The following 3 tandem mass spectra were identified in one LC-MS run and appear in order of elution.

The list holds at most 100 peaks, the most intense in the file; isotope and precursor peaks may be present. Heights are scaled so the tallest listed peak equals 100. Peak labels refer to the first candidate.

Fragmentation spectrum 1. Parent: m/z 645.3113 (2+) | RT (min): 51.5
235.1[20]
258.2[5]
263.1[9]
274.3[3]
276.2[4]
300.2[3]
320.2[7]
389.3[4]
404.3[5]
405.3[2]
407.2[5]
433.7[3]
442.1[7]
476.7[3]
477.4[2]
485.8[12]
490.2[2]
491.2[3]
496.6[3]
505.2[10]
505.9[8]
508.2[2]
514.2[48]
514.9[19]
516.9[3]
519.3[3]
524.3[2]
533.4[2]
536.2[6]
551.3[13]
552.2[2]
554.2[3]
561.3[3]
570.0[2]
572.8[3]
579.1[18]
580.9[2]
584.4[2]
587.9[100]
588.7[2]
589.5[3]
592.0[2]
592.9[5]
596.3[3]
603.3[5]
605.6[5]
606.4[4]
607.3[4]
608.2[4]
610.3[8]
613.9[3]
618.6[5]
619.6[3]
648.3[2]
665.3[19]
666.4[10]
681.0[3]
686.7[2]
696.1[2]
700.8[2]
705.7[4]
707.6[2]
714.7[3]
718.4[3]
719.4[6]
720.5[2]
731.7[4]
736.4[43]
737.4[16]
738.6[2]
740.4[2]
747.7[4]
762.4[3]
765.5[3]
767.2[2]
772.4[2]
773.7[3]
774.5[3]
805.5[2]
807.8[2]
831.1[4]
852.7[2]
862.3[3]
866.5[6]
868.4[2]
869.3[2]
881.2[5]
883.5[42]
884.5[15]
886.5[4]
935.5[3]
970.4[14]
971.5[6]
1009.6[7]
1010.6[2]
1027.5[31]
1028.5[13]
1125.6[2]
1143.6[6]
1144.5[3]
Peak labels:
235.1 a2
263.1 b2
276.2 y2
320.2 b3
404.3 y3
407.2 b4
485.8 y8^2
505.2 y9-H2O^2
514.2 y9^2
536.2 b5-H2O
551.3 y4
552.2 y4 iso1
554.2 b5
579.1 y10-H2O^2
587.9 y10^2
607.3 b6-H2O
648.3 y5-NH3
665.3 y5
666.4 y5 iso1
718.4 y6-H2O
736.4 y6
737.4 y6 iso1
868.4 b8-H2O
883.5 y7
884.5 y7 iso1
886.5 b8
970.4 y8
971.5 y8 iso1
1027.5 y9
1028.5 y9 iso1
1125.6 b10-H2O
Interpretation: DFGSFANFKEK, probability 0.99
Explained intensity: 66%
Cleavages seen: 9 of 10
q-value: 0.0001
Order taken from the database: E10-K11

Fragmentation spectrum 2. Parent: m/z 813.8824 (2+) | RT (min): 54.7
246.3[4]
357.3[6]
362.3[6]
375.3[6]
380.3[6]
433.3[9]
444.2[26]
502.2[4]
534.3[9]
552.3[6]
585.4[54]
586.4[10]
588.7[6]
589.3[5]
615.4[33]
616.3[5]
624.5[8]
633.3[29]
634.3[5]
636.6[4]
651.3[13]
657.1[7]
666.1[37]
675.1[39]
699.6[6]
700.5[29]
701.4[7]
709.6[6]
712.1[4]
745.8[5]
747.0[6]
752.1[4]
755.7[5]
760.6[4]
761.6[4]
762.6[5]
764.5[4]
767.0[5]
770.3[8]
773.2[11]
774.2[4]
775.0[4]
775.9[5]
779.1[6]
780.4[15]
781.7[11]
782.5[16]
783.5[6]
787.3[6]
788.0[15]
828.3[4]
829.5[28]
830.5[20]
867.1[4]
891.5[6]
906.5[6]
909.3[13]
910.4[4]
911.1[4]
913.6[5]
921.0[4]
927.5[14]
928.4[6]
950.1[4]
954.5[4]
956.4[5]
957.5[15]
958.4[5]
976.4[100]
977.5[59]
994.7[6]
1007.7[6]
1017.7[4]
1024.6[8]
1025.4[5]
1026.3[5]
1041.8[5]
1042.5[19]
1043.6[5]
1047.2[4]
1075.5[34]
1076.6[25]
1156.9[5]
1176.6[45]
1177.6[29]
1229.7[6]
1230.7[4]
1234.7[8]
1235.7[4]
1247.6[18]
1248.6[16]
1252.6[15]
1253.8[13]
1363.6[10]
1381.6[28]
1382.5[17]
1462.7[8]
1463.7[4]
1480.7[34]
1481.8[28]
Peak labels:
246.3 y2
357.3 y3-H2O
362.3 b3-H2O
375.3 y3
380.3 b3
433.3 b4-H2O
534.3 b5-H2O
552.3 b5
585.4 y5
586.4 y5 iso1
615.4 y11-H2O^2
633.3 b6-H2O
634.3 b6-H2O iso1
651.3 b6
675.1 y12^2
700.5 y6
701.4 y6 iso1
770.3 a7
780.4 b7-H2O
829.5 y7
927.5 b8
928.4 b8 iso1
976.4 y8
977.5 y8 iso1
1042.5 b9
1043.6 b9 iso1
1075.5 y9
1076.6 y9 iso1
1176.6 y10
1177.6 y10 iso1
1229.7 y11-H2O
1230.7 y11-H2O iso1
1247.6 y11
1248.6 y11 iso1
1252.6 b11
1253.8 b11 iso1
1363.6 b12-H2O
1381.6 b12
1382.5 b12 iso1
1462.7 b13-H2O
1463.7 b13-H2O iso1
1480.7 b13
1481.8 b13 iso1
Interpretation: DYTATVM(ox)EDPIEVK, probability 0.99
Explained intensity: 68%
Cleavages seen: 11 of 13
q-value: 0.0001
Order taken from the database: D1-Y2, P10-I11

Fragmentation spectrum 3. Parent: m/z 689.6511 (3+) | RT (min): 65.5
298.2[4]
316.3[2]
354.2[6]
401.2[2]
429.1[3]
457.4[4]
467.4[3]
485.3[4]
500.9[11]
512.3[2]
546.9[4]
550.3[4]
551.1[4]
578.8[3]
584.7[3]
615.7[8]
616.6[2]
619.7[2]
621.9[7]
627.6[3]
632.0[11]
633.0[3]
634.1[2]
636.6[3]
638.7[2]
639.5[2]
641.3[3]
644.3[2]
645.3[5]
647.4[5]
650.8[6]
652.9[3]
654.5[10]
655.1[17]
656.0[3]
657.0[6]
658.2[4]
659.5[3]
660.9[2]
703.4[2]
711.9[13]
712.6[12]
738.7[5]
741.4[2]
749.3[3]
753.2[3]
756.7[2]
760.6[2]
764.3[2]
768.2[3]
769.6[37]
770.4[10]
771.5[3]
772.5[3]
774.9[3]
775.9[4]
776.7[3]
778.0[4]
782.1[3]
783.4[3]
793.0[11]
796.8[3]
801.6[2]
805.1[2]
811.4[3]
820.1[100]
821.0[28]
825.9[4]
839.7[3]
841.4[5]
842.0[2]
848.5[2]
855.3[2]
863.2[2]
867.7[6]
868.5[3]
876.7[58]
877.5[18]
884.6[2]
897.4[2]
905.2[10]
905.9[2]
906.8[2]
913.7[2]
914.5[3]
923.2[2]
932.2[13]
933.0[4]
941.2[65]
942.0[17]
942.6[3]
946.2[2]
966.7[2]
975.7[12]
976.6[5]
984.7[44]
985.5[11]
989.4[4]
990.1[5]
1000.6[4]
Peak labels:
500.9 y9^2
632.0 y11^2
645.3 b6
711.9 y12^2
769.6 y13^2
820.1 y14^2
876.7 y15^2
932.2 y16-H2O^2
941.2 y16^2
975.7 y17-H2O^2
984.7 y17^2
1000.6 y9
Interpretation: VSELTDC(cam)YVSGWGHMGLR, probability 0.99
Explained intensity: 49%
Cleavages seen: 8 of 17
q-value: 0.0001
Protein's organism: Gallus gallus
Order taken from the database: Y8-V9, S10-R18

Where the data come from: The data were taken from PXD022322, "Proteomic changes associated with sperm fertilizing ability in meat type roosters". Source organism: Gallus gallus. The sample: material: spermatozoa. Peptides were generated by digestion with trypsin. Data acquired on LTQ Orbitrap Velos. MS2 resolution: low (0.5 m/z tolerance).